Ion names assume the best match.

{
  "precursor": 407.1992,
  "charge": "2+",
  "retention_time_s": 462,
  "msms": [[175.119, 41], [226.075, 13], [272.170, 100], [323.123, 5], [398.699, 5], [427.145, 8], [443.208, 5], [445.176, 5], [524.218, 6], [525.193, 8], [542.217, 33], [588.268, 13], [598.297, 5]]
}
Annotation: 175.12 is y1, 272.17 is y2, 588.27 is y6, 542.22 is b6, 323.12 is b4-NH3, 524.22 is b6-H2O, 525.19 is b6-NH3
Proposed sequence: PQGGSDPR [55%]
Neutral mass: 812.384 Da

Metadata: The study checks expression of a recombinant fusion protein (MPB70 C-terminal region with the SARS-CoV-2 spike receptor-binding domain) in Mycobacterium bovis BCG. Culture filtrate and cell lysate of parental BCG and recombinant BCG 70C-RBD were separated by SDS-PAGE, and bands near 40 and 60 kDa were analysed by LC-MS/MS. Recorded for this sample: organism: Mycobacterium bovis BCG; medium: Sauton medium; extract: SDS-PAGE gel band, in-gel trypsin digest. Protease for the digest: trypsin. Analysis was carried out on TripleTOF 5600.